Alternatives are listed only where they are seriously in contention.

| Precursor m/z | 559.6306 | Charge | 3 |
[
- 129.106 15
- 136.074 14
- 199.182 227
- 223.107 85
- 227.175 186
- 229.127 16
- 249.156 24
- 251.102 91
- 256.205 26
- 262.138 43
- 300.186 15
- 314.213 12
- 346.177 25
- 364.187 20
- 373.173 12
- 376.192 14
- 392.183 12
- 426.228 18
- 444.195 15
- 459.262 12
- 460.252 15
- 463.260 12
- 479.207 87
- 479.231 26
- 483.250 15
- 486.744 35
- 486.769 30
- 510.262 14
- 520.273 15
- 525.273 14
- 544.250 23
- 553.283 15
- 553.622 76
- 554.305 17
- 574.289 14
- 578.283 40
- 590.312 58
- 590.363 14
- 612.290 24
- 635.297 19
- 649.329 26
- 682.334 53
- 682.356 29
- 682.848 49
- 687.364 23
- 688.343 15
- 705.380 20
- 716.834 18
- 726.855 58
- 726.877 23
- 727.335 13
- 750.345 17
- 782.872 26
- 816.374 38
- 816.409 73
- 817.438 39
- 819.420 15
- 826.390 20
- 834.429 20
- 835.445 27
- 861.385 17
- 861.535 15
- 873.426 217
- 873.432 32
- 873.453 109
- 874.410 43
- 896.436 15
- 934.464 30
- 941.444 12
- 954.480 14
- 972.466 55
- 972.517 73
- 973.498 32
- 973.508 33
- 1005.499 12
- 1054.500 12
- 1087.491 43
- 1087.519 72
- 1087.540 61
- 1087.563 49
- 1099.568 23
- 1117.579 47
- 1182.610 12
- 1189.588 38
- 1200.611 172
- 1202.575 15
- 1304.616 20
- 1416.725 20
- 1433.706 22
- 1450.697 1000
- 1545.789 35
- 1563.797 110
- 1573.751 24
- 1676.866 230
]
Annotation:
136.07,immonium Y
199.18,a2
223.11,int(SY-CO)
227.18,b2
251.10,int(SY)
262.14,y2
314.21,b3
346.18,int(LSY-H2O)
364.19,int(LSY)
373.17,y3-H2O
392.18,int(YLD)
459.26,b4-H2O
486.74,y9 2+
553.62,prec-H2O 3+
590.31,y5
590.36,b5
682.33,y12 2+
687.36,b6-H2O
705.38,b6
816.41,y7
873.43,y8
954.48,y9-H2O
972.52,y9
1087.52,y10
1087.56,b10
1182.61,y11-H2O
1200.61,y11
1433.71,y13-NH3
1450.70,y13
1545.79,y14-H2O
1563.80,y14
1676.87,prec
Best hit: LLSYLDVGPEAKEDK
Certainty: high, 99%
Other candidates: none
Modifications: none; Chemical formula: C75H121N17O26; Theoretical neutral mass: 1675.8669 Da; Precursor error: +1.8 ppm; Intensity explained: 61%; Bond coverage: 10 of 14; Protein: Uncharacterized protein (D915_004263, A0A2H1C5M7); Taxon: Fasciola hepatica

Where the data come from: Species: Fasciola hepatica. Extracellular vesicles from 5 h adult worm excretory-secretory culture, concentrated by gravity flow dialysis (1000 kDa) and 0.2 µm filtered; in-solution trypsin digestion, C18 stage tip, nanoLC-ESI-MS/MS on Orbitrap Fusion, Mascot/Scaffold search. Digested with trypsin.